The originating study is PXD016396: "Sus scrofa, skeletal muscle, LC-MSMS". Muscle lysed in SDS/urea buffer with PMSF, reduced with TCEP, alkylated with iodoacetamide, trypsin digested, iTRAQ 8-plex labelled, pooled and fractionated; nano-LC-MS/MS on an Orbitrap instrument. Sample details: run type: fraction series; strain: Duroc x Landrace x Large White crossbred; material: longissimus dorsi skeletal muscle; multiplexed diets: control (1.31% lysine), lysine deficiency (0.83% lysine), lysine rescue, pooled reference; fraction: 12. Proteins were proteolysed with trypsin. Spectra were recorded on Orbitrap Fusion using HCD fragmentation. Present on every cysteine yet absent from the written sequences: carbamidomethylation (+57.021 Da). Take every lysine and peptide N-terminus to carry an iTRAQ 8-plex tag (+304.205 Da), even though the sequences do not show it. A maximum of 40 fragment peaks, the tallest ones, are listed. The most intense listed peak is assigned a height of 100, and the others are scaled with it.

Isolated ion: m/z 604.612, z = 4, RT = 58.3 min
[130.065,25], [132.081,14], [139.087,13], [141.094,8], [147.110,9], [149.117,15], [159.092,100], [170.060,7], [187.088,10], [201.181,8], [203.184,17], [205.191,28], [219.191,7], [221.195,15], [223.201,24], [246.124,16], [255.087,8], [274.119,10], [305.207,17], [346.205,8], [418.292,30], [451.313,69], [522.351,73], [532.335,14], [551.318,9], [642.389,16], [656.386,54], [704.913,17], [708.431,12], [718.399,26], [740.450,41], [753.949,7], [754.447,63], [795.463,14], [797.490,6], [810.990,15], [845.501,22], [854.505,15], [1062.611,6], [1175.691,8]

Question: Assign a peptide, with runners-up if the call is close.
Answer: INADVAGRPLPVISWAK
Assignment confidence: 0.99

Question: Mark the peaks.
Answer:
159.092,immonium W
522.351,y2
451.313,y1
754.447,b12++
656.386,b10++
418.292,b1
718.399,b4
845.501,b14-H2O++
704.913,b11++
246.124,SW-CO internal
810.990,b13++
854.505,b14++
795.463,y4
532.335,b2
708.431,y3
274.119,SW internal
551.318,b8++
346.205,y3-NH3++

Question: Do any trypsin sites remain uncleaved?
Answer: None.

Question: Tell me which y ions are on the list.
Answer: y1, y2, y3 and y4.

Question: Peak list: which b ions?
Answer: b1, b2, b4, b8, b10, b11, b12, b13 and b14.

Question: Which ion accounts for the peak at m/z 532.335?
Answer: m/z 532.335 is b2: the first 2 residues (IN), charge 1+.